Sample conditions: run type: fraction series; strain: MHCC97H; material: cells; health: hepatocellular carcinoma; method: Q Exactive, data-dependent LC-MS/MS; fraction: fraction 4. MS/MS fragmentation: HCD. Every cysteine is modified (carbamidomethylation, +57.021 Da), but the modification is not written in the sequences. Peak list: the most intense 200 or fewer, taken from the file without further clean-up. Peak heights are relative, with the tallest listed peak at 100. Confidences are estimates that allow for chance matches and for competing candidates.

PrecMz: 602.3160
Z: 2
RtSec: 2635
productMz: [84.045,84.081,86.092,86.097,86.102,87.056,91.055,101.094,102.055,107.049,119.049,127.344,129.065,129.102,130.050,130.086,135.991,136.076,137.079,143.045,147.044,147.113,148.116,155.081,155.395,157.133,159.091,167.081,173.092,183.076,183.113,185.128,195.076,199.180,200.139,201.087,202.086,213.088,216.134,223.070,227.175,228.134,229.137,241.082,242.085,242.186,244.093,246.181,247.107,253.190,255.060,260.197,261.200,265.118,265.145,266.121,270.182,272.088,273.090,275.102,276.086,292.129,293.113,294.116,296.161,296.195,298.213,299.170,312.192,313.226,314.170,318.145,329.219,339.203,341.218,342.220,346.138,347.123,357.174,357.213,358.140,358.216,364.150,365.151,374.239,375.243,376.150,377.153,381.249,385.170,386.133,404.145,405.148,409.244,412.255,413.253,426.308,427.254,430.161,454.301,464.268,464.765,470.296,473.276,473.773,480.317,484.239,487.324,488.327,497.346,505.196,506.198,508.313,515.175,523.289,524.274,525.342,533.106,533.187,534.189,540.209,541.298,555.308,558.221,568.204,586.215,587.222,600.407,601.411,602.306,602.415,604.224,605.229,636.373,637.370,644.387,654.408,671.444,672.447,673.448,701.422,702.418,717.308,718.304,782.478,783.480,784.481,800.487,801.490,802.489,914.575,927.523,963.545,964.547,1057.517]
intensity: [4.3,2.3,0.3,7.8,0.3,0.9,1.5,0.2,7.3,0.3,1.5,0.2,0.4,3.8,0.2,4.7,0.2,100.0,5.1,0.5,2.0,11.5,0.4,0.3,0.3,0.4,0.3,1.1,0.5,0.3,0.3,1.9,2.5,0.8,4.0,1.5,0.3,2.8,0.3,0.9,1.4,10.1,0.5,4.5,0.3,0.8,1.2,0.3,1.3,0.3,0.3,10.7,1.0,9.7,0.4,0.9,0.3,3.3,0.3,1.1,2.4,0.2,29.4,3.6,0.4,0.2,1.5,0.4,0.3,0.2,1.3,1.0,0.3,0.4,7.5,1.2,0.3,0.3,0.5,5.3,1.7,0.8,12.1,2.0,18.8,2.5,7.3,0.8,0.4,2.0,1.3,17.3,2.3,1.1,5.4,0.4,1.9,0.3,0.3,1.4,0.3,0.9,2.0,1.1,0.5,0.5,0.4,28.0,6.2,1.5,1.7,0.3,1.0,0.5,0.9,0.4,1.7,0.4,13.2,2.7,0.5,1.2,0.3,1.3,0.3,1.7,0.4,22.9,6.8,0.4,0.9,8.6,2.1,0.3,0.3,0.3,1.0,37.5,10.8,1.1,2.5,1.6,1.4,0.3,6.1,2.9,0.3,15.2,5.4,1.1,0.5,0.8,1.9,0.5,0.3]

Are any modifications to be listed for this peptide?
Yes, this peptide carries cyclisation to pyroglutamate on the N-terminus.

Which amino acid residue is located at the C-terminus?
Lysine, i.e. K.

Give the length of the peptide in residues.
Residues: 10.

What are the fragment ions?
147.11 [y1 +K], 260.20 [y2 +I], 374.24 [y3 +N], 487.32 [y4 +L], 600.41 [y5 +L], 671.44 [y6 +A], 800.49 [y7 +E], 963.55 [y8 +Y], 241.08 [b2 +[Gln->pyro-Glu]-QE], 404.15 [b3 +Y], 533.19 [b4 +E], 604.22 [b5 +A], 717.31 [b6 +L], 1057.52 [b9 +LNI], 129.10 [y1-H2O], 130.09 [y1-NH3], 242.19 [y2-H2O], 357.21 [y3-NH3], 470.30 [y4-NH3], 782.48 [y7-H2O], 473.28 [y8-H2O++], 223.07 [b2-H2O], 386.13 [b3-H2O], 515.18 [b4-H2O], 586.22 [b5-H2O], 84.05 [a1], 213.09 [a2], 376.15 [a3], 505.20 [a4], 157.13 [internal AL-CO], 173.09 [internal EA-CO], 183.08 [internal EA-H2O], 185.13 [internal AL], 199.18 [internal LL-CO], 200.14 [internal LN-CO], 201.09 [internal EA], 227.18 [internal LL], 228.13 [internal LN], 265.12 [internal EY-CO], 275.10 [internal EY-H2O], 293.11 [internal EY], 296.16 [internal EAL-H2O], 298.21 [internal ALL], 314.17 [internal EAL], 341.22 [internal LLN], 346.14 [internal YEA-H2O], 364.15 [internal YEA], 412.26 [internal ALLN], 427.25 [internal EALL], 454.30 [internal LLNI], 84.08 [Imm-K-NH3], 86.10 [Imm-L/I], 87.06 [Imm-N], 102.06 [Imm-E], 136.08 [Imm-Y], 137.08 [Imm-Y M+1], 148.12 [y1 M+1], 229.14 [internal LN M+1], 242.09 [b2 M+1], 261.20 [y2 M+1], 266.12 [internal EY-CO M+1], 294.12 [internal EY M+1], 342.22 [internal LLN M+1], 358.22 [y3-NH3 M+1], 365.15 [internal YEA M+1], 375.24 [y3 M+1], 377.15 [a3 M+1], 405.15 [b3 M+1], 488.33 [y4 M+1], 506.20 [a4 M+1], 534.19 [b4 M+1], 587.22 [b5-H2O M+1], 601.41 [y5 M+1], 602.42 [y5 M+2], 605.23 [b5 M+1], 672.45 [y6 M+1], 673.45 [y6 M+2], 783.48 [y7-H2O M+1], 784.48 [y7-H2O M+2], 801.49 [y7 M+1], 802.49 [y7 M+2], 964.55 [y8 M+1]

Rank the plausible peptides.
1. [Gln->pyro-Glu]-QEYEALLNIK (prob. 0.99)